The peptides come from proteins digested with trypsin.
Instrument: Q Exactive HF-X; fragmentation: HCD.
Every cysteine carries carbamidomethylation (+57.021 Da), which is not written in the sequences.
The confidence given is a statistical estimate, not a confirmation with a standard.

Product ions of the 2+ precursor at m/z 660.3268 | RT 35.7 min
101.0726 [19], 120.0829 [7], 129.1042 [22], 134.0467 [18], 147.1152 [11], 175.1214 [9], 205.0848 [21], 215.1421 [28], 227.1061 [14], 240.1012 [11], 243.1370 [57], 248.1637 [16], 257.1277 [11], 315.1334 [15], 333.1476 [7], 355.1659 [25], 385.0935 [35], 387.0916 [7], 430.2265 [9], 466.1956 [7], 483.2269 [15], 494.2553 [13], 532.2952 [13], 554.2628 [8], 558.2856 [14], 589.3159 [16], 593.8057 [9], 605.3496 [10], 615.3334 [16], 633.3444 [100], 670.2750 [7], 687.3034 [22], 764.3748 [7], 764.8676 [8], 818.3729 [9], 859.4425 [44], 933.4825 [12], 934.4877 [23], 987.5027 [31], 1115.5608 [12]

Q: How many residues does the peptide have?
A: The peptide has 11 residues.

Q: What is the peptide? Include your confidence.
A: FRDLTPEQQAD
ID confidence: near certain
Also possible: none

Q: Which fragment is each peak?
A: Imm-Q at 101.0726 | Imm-F at 120.0829 | y1 at 134.0467 | y2 at 205.0848 | int(LT) at 215.1421 | int(PE) at 227.1061 | int(QQ) at 257.1277 | y3-18 at 315.1334 | y3 at 333.1476 | int(PEQ) at 355.1659 | b7^2+ at 430.2265 | int(PEQQ) at 483.2269 | b8^2+ at 494.2553 | b4 at 532.2952 | int(PEQQA) at 554.2628 | b9^2+ at 558.2856 | b10^2+ at 593.8057 | a5 at 605.3496 | b5-18 at 615.3334 | b5 at 633.3444 | y6-17 at 670.2750 | y6 at 687.3034 | b7 at 859.4425 | b8 at 987.5027 | b9 at 1115.5608

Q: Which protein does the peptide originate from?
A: Formate acetyltransferase (pflB, A0AAW8RFT6, Carnobacterium divergens), residues 728 to 738 (shared; other genes: 1).

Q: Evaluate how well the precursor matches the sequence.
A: The calculated m/z comes out at 660.3149, for an error of +17.9 ppm.